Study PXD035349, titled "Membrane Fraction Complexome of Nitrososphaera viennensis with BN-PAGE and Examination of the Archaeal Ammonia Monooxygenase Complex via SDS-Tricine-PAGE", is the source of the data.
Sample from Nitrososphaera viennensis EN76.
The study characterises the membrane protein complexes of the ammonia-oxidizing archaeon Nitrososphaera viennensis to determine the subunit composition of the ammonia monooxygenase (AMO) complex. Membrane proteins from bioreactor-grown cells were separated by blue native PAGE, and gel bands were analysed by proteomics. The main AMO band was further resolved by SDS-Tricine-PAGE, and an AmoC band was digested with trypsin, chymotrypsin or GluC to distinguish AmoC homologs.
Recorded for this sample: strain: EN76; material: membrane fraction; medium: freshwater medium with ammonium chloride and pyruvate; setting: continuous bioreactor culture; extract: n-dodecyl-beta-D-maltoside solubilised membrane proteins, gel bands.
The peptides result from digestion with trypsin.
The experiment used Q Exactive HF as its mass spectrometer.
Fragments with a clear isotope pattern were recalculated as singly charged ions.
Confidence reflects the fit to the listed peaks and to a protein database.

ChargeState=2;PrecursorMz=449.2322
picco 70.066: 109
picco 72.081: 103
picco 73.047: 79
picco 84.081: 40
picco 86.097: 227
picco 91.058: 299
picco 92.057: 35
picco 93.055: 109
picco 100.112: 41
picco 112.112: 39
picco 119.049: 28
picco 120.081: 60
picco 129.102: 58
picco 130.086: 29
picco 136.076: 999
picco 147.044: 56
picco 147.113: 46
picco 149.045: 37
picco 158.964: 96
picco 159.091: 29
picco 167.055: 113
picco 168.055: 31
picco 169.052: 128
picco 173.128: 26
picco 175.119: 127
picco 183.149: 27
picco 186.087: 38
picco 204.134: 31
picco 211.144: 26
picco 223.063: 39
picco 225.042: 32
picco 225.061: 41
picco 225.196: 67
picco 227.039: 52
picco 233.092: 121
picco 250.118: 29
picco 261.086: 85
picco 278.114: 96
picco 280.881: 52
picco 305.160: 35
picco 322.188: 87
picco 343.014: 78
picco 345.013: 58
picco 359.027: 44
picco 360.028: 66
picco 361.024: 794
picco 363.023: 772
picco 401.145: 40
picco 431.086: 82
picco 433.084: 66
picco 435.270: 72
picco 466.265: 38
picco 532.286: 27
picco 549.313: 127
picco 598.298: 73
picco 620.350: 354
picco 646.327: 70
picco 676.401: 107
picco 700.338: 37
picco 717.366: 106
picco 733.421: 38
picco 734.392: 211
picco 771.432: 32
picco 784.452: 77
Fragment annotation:
- y1, 175.119
- y2, 322.188
- y3, 435.270
- y4, 549.313
- y5, 620.350
- y6, 734.392
- b2, 278.114
- y2-NH3, 305.160
- y4-NH3, 532.286
- y6-NH3, 717.366
- b2-NH3, 261.086
- a2, 250.118
- Imm-L/I, 86.097
- Imm-F, 120.081
- Imm-Y, 136.076
Call: YNANIFR
Assignment confidence: high, 99%
Calculated mass: 896.4505 Da
Precursor mass error: -0.7 ppm
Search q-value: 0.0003
Protein match: Proteasome subunit beta (psmB2, A0A060HI51)